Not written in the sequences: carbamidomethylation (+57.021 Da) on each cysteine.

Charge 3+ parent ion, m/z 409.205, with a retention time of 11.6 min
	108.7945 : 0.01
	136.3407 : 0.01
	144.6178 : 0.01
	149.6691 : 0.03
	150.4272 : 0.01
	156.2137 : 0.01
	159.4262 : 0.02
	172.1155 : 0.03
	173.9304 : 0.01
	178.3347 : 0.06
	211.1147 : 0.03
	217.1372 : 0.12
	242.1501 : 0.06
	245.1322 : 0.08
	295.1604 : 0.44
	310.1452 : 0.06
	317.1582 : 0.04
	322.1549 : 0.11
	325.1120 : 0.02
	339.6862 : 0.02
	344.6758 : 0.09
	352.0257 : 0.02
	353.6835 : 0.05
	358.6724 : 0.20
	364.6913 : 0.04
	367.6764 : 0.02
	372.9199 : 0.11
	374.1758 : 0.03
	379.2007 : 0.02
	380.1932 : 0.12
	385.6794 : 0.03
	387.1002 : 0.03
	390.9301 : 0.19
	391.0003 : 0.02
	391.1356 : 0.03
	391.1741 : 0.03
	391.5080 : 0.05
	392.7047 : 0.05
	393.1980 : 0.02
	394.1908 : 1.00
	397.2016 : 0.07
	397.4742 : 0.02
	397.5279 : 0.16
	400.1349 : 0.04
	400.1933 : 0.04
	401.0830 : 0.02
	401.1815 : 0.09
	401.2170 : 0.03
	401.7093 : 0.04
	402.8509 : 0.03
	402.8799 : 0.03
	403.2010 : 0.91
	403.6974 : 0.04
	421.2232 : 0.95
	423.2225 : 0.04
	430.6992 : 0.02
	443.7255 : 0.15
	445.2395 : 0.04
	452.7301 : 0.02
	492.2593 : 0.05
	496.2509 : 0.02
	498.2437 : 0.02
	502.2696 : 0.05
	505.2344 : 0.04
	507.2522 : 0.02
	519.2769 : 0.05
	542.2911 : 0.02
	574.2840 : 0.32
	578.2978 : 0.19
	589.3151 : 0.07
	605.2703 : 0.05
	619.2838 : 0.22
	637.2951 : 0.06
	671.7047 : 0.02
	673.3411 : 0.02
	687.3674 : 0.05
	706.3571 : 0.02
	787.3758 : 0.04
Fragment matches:
322.1549  y2 +M[+15.9949]R
421.2232  y3 +V
211.1147  y3^2
492.2593  y4 +A
589.3151  y5 +P
295.1604  y5^2
380.1932  b3 +EIH
637.2951  b5 +EQ
367.6764  b6^2 +P
452.7301  b8^2 +AV
619.2838  b5-18
310.1452  b5-18^2
358.6724  b6-18^2
787.3758  b7-18
394.1908  b7-18^2
443.7255  b8-18^2
What it could be:
- EIHEQPAVM[+15.9949]R | secure
PTMs: oxidation on M9
Chemical formula: C51H84N16O17S
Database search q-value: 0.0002
From protein: Glutamine--fructose-6-phosphate aminotransferase [isomerizing] (glmS, P64227)
Location: 256-265
Organism: Staphylococcus aureus
Order not fixed by the main ion series: E1-H3, E4-Q5, M9-R10

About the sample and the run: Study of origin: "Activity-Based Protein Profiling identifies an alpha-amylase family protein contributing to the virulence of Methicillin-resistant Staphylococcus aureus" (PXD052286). Species of origin: Staphylococcus aureus. Sample details: strain: USA300 JE2; material: cells; medium: tryptic soy agar with 100 mM MgCl2; time: 24 h growth; extract: streptavidin enrichment of probe-labelled proteins. The proteins underwent trypsin digestion. Measured on LTQ Orbitrap (CID).